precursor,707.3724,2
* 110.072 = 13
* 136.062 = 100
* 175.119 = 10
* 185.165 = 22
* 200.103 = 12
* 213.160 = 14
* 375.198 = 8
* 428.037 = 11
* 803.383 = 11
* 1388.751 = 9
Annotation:
y1 175.119
y3 375.198
y7 803.383
b2 213.160
a2 185.165
Top hit: IVAQAQAEIDAER (0.90)
Precursor mass error: +3.0 ppm; Explained intensity: 31%; Cleavages seen: 4 of 12; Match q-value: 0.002; Source protein: ATP synthase subunit b (atpF, A6TG40); Protein's organism: Klebsiella pneumoniae; Measured neutral mass: 1412.730 Da

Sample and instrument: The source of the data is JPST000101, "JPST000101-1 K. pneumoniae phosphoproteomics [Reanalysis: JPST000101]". Sample origin: Klebsiella pneumoniae. Sample details: extract: phosphopeptide enrichment. The proteins had been digested by trypsin. Acquisition instrument: TripleTOF 5600.